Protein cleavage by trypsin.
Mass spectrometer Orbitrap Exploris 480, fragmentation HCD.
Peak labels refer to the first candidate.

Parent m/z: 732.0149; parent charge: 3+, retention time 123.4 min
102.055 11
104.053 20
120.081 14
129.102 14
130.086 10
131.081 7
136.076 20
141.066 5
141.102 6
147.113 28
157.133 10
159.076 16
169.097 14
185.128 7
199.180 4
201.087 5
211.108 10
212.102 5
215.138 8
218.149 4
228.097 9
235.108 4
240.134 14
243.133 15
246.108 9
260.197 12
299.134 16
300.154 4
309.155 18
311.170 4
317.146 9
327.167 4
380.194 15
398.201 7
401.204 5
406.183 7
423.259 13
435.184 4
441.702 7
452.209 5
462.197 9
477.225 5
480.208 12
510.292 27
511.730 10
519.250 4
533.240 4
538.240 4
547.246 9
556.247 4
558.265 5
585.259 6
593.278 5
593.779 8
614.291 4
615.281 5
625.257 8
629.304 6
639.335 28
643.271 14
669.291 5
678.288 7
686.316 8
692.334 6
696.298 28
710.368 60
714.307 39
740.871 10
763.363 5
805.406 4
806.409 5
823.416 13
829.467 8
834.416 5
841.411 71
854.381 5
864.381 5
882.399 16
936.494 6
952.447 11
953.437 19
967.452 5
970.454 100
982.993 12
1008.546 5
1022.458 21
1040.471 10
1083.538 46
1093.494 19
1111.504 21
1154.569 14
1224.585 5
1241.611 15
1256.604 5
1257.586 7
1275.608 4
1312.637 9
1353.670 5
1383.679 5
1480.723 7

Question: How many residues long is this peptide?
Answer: Its length is 21 residues.

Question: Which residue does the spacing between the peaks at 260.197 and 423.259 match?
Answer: Peak-to-peak difference 163.062; matches tyrosine (Y), residue mass 163.063.

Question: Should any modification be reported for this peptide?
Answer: Negative.

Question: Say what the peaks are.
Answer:
102.055	E immonium
104.053	M immonium
129.102	y1-H2O
130.086	y1-NH3
131.081	a2
136.076	Y immonium
141.066	b2-H2O
141.102	internal AP-CO
147.113	y1
157.133	internal AI-CO
159.076	b2
169.097	internal AP
185.128	internal AI
201.087	internal AE
215.138	internal IE-CO
228.097	b3-H2O
235.108	internal AY
240.134	internal APA
243.133	internal IE
246.108	b3
260.197	y2
299.134	b4-H2O
311.170	internal APAA
317.146	b4
327.167	internal PAAS
398.201	internal PAASA
401.204	internal SAIE
423.259	y3
462.197	b5-H2O
480.208	b5
510.292	y4
615.281	a6
625.257	b6-H2O
639.335	y5
643.271	b6
686.316	a7
696.298	b7-H2O
710.368	y6
714.307	b7
740.871	y14 2+
841.411	y7
864.381	b9-H2O
882.399	b9
952.447	y8-H2O
953.437	b10
970.454	y8
1022.458	b11-H2O
1040.471	b11
1083.538	y9
1093.494	b12-H2O
1111.504	b12
1154.569	y10
1224.585	b13
1241.611	y11
1312.637	y12
1383.679	y13
1480.723	y14

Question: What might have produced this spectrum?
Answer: TGSAYYAPAASAIEMAESYLK, probability 99%

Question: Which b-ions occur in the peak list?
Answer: b2, b3, b4, b5, b6, b7, b9, b10, b11, b12 and b13.

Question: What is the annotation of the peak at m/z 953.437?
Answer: The identity of the m/z 953.437 peak is b10: the first 10 residues (TGSAYYAPAA), charge 1+.

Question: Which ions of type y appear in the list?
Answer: y1, y2, y3, y4, y5, y6, y7, y8, y9, y10, y11, y12, y13 and y14.

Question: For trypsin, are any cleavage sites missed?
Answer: Count: 0.